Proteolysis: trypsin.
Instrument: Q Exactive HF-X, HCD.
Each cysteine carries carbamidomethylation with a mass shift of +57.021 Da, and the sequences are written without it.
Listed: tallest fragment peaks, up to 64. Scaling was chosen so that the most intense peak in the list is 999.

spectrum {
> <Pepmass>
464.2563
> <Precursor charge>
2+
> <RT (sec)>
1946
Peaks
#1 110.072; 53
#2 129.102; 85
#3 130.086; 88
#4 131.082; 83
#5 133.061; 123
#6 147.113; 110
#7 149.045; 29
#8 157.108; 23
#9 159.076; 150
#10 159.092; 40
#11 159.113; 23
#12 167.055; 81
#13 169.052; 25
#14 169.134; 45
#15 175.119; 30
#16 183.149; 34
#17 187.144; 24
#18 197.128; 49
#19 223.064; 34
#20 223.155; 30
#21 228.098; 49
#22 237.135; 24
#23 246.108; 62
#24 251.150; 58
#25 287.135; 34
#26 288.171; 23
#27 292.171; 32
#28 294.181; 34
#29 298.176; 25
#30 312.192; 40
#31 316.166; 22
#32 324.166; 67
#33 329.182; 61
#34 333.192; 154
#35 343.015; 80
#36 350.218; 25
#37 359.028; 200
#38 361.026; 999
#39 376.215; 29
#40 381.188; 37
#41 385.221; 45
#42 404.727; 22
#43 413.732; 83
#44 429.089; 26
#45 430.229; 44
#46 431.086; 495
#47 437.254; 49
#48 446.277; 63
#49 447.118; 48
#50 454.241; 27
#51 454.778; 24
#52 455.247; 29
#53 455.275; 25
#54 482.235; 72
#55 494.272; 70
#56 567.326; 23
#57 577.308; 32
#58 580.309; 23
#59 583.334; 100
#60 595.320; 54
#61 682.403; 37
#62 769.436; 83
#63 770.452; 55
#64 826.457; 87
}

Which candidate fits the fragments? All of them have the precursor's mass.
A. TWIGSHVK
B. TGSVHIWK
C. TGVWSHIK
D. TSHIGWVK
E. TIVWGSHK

(B)

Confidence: 0.99
Matched peaks: 333.192 -> y2 | 159.076 -> b2 | 147.113 -> y1 | 583.334 -> y4 | 130.086 -> y1-NH3 | 826.457 -> y7 | 129.102 -> y1-H2O | 413.732 -> y7++ | 769.436 -> y6 | 131.082 -> a2 | 482.235 -> b5 | 324.166 -> int(SVH) | 446.277 -> y3 | 246.108 -> b3 | 595.320 -> b6 | 110.072 -> immonium H | 228.098 -> b3-H2O | 437.254 -> int(SVHI) | 385.221 -> y6++ | 159.092 -> immonium W | 381.188 -> int(GSVH) | 682.403 -> y5 | 292.171 -> y4++ | 577.308 -> b6-H2O | 455.247 -> prec-H2O++ | 376.215 -> y6-H2O++ | 454.241 -> a5 | 350.218 -> int(VHI) | 567.326 -> a6 | 404.727 -> y7-H2O++ | 316.166 -> y2-NH3